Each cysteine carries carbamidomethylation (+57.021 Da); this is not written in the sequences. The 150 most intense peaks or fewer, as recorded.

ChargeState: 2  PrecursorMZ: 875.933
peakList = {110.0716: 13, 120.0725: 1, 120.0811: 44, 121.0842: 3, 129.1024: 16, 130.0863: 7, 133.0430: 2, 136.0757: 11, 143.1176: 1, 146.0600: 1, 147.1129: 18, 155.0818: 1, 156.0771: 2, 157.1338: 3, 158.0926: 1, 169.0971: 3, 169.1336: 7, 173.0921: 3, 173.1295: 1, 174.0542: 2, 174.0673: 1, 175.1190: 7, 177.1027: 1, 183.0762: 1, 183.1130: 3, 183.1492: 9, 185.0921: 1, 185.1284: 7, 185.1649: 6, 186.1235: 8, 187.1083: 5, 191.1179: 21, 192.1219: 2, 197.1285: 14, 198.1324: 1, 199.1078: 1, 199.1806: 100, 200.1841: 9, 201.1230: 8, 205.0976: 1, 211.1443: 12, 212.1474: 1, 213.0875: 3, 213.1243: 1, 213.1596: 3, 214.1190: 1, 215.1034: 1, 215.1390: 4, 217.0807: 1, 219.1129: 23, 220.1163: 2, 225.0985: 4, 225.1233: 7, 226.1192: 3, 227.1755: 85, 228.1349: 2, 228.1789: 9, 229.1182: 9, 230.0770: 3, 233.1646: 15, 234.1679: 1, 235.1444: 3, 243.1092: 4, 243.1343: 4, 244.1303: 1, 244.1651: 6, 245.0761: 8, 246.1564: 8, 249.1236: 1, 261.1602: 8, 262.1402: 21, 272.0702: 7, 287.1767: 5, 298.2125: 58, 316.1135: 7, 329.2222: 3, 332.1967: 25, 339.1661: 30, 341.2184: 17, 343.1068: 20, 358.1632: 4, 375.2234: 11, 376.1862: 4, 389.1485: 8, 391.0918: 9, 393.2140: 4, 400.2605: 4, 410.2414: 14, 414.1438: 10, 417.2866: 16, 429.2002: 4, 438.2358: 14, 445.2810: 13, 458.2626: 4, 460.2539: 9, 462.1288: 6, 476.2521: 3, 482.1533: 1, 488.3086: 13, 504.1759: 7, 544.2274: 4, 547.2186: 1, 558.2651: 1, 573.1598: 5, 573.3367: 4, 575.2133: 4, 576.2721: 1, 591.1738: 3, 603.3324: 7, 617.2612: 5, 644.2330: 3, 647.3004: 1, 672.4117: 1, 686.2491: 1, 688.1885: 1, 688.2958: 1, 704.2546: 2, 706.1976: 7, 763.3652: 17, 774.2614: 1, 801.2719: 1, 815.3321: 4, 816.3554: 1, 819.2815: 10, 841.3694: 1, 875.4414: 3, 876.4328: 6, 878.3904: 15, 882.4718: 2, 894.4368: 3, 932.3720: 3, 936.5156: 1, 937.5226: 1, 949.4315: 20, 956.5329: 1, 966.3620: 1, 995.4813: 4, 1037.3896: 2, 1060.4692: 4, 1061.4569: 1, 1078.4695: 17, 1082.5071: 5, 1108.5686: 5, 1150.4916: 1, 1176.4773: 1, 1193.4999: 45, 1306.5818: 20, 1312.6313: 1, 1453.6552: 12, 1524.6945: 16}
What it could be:
#1 IIAFIDEADCDLLDK, firm, 99%
Modified residues: only the fixed ones | Theoretical neutral mass: 1749.8495 Da | Intensity explained: 64% | Backbone bonds with an ion: 13 of 14 | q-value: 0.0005 | Neutral mass: 1749.851 Da | Order not fixed by the main ion series: none
Peak annotations:
- 147.1129: y_1
- 262.1402: y_2
- 375.2234: y_3
- 488.3086: y_4
- 603.3324: y_5
- 763.3652: y_6
- 878.3904: y_7
- 949.4315: y_8
- 1078.4695: y_9
- 1193.4999: y_10
- 1306.5818: y_11
- 1453.6552: y_12
- 1524.6945: y_13
- 227.1755: b_2
- 298.2125: b_3
- 445.2810: b_4
- 129.1024: y_1-H2O
- 130.0863: y_1-NH3
- 244.1303: y_2-H2O
- 1060.4692: y_9-H2O
- 1176.4773: y_10-NH3
- 199.1806: a_2
- 417.2866: a_4
- 157.1338: internal IA-CO
- 185.1284: internal IA
- 191.1179: internal AF-CO
- 201.1230: internal ID-CO
- 217.0807: internal DE-CO
- 219.1129: internal AF
- 229.1182: internal ID
- 233.1646: internal FI-CO
- 245.0761: internal DE
- 261.1602: internal FI
- 316.1135: internal DEA
- 332.1967: internal IAF
- 358.1632: internal IDE
- 376.1862: internal FID
- 389.1485: internal CDL
- 391.0918: internal DCD
- 429.2002: internal IDEA
- 462.1288: internal ADCD
- 504.1759: internal DCDL
- 120.0811: imm(F)
- 133.0430: imm(C(cam))
- 121.0842: imm(F) M+1
- 192.1219: internal AF-CO M+1
- 200.1841: a_2 M+1
- 220.1163: internal AF M+1
- 228.1789: b_2 M+1
- 234.1679: internal FI-CO M+1

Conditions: Organisms in this study: Spodoptera frugiperda and Trichoplusia ni. Sample details: strain: Sf21; material: cells; extract: tryptic peptides, high pH reversed-phase prefractionated; method: MaxQuant Andromeda peak list, HCD FTMS. Proteins were digested with trypsin. Fragment m/z values are singly charged equivalents where a charge could be assigned, and as recorded otherwise.